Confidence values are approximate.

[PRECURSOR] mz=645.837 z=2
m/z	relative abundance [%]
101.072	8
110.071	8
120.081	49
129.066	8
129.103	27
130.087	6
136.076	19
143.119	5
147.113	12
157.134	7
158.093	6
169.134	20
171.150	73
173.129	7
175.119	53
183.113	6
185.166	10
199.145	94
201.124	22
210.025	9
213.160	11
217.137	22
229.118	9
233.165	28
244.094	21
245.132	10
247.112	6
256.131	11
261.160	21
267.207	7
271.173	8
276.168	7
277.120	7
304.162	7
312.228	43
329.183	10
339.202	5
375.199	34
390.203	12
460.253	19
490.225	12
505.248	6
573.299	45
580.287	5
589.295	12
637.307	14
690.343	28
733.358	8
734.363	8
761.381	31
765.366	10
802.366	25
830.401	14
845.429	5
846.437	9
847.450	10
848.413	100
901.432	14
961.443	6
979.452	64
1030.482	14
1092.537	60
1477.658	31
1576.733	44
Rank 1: VVLMSATVDAER 99%
Mods: none | Elemental formula: C54H95N15O19S | Bond coverage: 10 of 11 | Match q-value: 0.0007 | Precursor neutral mass: 1289.659 Da | Order not shown by the fragments: none
Fragment assignments: 158.093 y1-NH3; 171.150 a2; 173.129 TV-CO internal; 175.119 y1; 183.113 TV-H2O internal; 185.166 VL-CO internal; 199.145 b2; 201.124 TV internal; 213.160 VL internal; 217.137 LM-CO internal; 245.132 LM internal; 304.162 y2; 312.228 b3; 375.199 y3; 490.225 y4; 589.295 y5; 690.343 y6; 761.381 y7; 830.401 y8-H2O; 848.413 y8; 961.443 y9-H2O; 979.452 y9; 1092.537 y10

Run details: Origin (species): Sordaria macrospora. Mycelium ground in liquid nitrogen, lysed, SDS-denatured; biotinylated proteins enriched on Strep-Tactin Sepharose, short SDS-PAGE, in-gel trypsin digest, C18 StageTips; nanoLC C18 50 cm, Q Exactive HF, HCD, label-free quantification (MaxQuant). Conditions of this sample: material: mycelium; medium: Sordaria Westergaard's medium with 50 nM biotin and 40 mg/L arginine; time: 4 days growth; treatment: biotin boost 10 µM, 30 min; extract: biotin affinity purification (Strep-Tactin). Digestion of the proteins employed trypsin. The measurements were made on Q Exactive HF. These are deconvoluted peaks, so an ion of higher charge, the precursor included, can appear at its 1+ m/z.